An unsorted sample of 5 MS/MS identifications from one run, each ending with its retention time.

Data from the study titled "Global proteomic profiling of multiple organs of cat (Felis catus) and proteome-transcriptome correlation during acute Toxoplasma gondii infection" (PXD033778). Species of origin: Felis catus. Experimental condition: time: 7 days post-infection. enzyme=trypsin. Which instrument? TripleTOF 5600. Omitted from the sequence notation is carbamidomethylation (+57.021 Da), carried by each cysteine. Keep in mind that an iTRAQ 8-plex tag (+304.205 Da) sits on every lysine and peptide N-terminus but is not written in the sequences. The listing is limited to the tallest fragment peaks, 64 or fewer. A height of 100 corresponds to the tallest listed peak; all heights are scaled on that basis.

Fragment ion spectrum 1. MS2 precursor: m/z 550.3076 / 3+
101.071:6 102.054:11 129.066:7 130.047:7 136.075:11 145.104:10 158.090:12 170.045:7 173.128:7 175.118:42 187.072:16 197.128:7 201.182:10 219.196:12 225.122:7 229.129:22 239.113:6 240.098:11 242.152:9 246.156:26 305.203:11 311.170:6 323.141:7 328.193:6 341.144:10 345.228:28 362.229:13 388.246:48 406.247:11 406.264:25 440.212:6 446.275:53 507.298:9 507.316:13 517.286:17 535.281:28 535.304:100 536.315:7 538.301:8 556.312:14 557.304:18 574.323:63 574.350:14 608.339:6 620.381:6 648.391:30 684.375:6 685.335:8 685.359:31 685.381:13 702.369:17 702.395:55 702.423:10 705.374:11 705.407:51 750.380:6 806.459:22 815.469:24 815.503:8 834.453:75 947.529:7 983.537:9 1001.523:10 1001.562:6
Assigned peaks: 101.071 imm Q, 102.054 imm E, 158.090 y1-NH3+, 175.118 y1+, 187.072 GE internal, 229.129 y2-NH3+, 242.152 LQ internal, 246.156 y2+, 328.193 y3-NH3+, 345.228 y3+, 406.264 b1+, 446.275 y4+, 507.316 a2+, 517.286 b2-H2O+, 535.304 b2+, 556.312 y5-H2O+, 557.304 y5-NH3+, 574.323 y5+, 620.381 a3+, 648.391 b3+, 684.375 y6-H2O+, 685.359 y6-NH3+, 702.395 y6+, 705.407 b4+, 806.459 a5+, 815.469 y7+, 834.453 b5+, 947.529 b6+, 983.537 y9-H2O+, 1001.523 y9+
Possible identities:
1) TELGELQQTVAR - 99%
RT (min): 31.6

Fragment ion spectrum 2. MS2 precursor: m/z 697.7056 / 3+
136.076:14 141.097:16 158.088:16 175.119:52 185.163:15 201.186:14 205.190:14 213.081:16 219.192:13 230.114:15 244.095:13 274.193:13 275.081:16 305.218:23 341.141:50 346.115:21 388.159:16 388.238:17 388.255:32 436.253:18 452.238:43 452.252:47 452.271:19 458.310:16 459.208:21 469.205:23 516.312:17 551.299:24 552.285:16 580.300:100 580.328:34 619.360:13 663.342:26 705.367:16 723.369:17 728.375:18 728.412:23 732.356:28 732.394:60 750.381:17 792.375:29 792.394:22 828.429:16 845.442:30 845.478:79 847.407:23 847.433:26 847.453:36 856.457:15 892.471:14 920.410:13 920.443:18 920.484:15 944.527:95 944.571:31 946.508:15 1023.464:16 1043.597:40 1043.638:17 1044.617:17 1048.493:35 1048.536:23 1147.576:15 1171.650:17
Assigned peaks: 175.119 y1+, 274.193 y2+, 452.252 b1+, 458.310 y4+, 469.205 QPDQ internal, 516.312 b2-CH4SO+, 580.300 b2+, 732.394 y6+, 792.394 b4+, 828.429 y7-NH3+, 845.478 y7+, 920.443 b5+, 944.527 y8+, 1043.597 y9+, 1048.493 b6+, 1147.576 b7+, 1171.650 y10+
Possible identities:
1) M(+15.99)QPDQQVVINCAIVR - 99%
RT (min): 30.0

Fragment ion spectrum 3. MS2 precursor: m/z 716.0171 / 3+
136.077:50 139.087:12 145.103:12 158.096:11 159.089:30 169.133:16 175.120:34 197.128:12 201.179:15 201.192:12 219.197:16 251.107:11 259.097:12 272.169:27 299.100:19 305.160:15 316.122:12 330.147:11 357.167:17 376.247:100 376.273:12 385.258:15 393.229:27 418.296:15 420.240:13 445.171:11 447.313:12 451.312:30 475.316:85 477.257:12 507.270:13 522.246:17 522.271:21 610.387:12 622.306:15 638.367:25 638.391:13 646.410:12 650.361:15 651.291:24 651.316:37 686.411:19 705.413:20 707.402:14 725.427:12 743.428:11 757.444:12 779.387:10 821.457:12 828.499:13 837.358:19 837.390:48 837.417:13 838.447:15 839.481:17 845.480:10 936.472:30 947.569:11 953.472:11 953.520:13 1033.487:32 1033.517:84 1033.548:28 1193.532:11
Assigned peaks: 136.077 imm Y, 158.096 y1-NH3+, 159.089 imm W, 169.133 PV-CO internal, 175.120 y1+, 197.128 PV internal, 251.107 YS internal, 259.097 EE internal, 305.160 y2-NH3+, 376.247 b1+, 393.229 y3+, 475.316 b2+, 522.271 y4+, 610.387 a3+, 638.391 b3+, 651.316 y5+, 707.402 b4-H2O+, 725.427 b4+, 821.457 b5-H2O+, 837.390 y6+, 936.472 y7+, 953.520 b6+, 1033.517 y8+, 1193.532 y9+
Possible identities:
1) AVYSNNCPVWEEAFR - 99%
RT (min): 40.8

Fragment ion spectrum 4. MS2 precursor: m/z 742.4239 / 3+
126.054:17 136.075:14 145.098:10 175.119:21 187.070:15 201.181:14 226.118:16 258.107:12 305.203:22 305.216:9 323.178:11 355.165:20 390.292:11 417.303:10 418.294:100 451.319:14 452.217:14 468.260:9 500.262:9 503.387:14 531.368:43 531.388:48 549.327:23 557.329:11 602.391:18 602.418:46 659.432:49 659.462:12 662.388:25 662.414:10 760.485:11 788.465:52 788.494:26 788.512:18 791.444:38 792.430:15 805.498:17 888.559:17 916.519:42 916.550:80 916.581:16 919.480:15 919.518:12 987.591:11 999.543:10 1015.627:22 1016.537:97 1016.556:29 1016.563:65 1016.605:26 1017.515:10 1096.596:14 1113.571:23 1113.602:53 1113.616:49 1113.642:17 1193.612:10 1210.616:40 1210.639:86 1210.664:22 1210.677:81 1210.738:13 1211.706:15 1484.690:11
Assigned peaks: 175.119 y1+, 258.107 AGE internal, 305.216 intact tag, 355.165 PQE internal, 418.294 b1+, 452.217 PPQE internal, 500.262 y9-NH3++, 503.387 a2+, 531.388 b2+, 602.418 b3+, 659.432 b4+, 662.388 y6+, 760.485 a5+, 788.494 b5+, 791.444 y7+, 916.550 b6+, 919.518 y8+, 999.543 y9-NH3+, 1015.627 b7+, 1016.556 y9+, 1096.596 y10-NH3+, 1113.602 y10+, 1193.612 y11-NH3+, 1210.664 y11+
Possible identities:
1) LLAGEQVPPPQELGGLFR - 99%
RT (min): 47.1

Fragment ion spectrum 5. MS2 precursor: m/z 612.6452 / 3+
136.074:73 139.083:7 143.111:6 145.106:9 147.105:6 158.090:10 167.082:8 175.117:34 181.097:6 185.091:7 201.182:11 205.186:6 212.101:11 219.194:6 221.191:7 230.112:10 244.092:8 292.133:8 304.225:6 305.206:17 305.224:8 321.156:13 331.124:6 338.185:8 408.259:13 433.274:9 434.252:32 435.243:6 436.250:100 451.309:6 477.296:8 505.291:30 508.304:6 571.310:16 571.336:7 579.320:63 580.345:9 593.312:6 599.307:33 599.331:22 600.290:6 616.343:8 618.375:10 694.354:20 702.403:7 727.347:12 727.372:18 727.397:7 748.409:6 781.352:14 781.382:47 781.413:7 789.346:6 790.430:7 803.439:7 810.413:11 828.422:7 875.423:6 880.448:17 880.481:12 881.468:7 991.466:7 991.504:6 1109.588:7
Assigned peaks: 136.074 imm Y, 158.090 y1-NH3+, 175.117 y1+, 212.101 QT-H2O internal, 230.112 QT internal, 244.092 DAG internal, 321.156 y2-NH3+, 331.124 SDAG internal, 338.185 y2+, 408.259 a1+, 436.250 b1+, 571.310 a2+, 579.320 y5+, 599.307 b2+, 694.354 y6+, 727.372 b3+, 781.382 y7+, 810.413 b4-H2O+, 828.422 b4+, 880.448 y8+, 991.466 y9-NH3+
Possible identities:
1) MYQTQVSDAGLYR - 99%
RT (min): 30.1